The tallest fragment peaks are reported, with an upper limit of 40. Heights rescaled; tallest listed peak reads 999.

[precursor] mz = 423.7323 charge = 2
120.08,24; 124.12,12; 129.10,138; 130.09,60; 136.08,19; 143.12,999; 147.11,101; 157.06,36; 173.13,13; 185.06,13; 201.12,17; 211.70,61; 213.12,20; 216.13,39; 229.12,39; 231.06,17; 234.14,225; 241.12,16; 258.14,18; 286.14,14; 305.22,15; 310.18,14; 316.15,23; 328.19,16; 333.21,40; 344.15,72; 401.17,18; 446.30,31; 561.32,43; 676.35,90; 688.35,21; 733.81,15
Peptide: LGDDVTVK
ID confidence: fairly confident
Close rivals: none
Formula: C36H63N9O14 | Calculated mass: 845.4494 Da | Share of listed intensity explained: 69% | Backbone bonds with an ion: 4 of 7 | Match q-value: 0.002 | Taxon: Cupriavidus necator | Neutral mass: 845.450 Da
Fragment annotation: y1-18 (129.10) | y1-17 (130.09) | a2 (143.12) | y1 (147.11) | internal VT (201.12) | internal DD (231.06) | a3 (258.14) | b3 (286.14) | internal DVT (316.15) | b4 (401.17) | y4 (446.30) | y5 (561.32) | y6 (676.35)

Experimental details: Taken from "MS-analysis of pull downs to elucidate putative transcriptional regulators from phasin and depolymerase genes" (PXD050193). The sample originates from Cupriavidus necator H16. Conditions of this sample: strain: Re2058/pCB113 (derived from H16); material: promoter pull-down eluate from crude protein extract; medium: mineral salts medium with canola oil and urea; treatment: promoter DNA pull-down. The proteins had been digested by trypsin. Instrument = Q Exactive HF. Note that fragments of known charge are reported as if singly charged.